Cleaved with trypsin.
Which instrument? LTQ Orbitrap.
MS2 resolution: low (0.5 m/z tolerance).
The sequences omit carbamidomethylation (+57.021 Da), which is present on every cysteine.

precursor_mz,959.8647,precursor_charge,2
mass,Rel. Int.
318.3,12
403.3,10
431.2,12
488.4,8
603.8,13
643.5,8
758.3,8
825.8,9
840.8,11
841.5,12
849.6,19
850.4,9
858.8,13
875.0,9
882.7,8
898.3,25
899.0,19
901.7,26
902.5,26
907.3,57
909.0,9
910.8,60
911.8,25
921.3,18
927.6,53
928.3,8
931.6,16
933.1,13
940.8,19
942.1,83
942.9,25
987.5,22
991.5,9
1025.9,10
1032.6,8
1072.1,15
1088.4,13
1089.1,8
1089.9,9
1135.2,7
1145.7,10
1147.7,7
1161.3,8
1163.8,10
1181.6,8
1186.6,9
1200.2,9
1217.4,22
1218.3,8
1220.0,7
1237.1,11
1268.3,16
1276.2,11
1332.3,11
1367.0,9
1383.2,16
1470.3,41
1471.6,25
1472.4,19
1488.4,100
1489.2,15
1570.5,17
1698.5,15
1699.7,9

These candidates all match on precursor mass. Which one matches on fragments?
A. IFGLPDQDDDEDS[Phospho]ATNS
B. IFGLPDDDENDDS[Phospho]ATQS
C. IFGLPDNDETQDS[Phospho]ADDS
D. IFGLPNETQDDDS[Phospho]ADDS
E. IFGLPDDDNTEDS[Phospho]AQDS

Final answer: E, IFGLPDDDNTEDS[Phospho]AQDS. The b and y ions that match come to 6 for A, 7 for B, 6 for C, 4 for D and 13 for E.

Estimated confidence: confident, 99%
Peaks accounted for: b3 at 318.3, a4 at 403.3, b4 at 431.2, b6 at 643.5, b7 at 758.3, precursor-H3PO4++ at 910.8, b9 at 987.5, b10 at 1088.4, y10 at 1161.3, b11 at 1217.4, b11 isotope at 1218.3, y11 at 1276.2, b12 at 1332.3, y13 at 1488.4, y13 isotope at 1489.2, b14 at 1570.5, b15 at 1698.5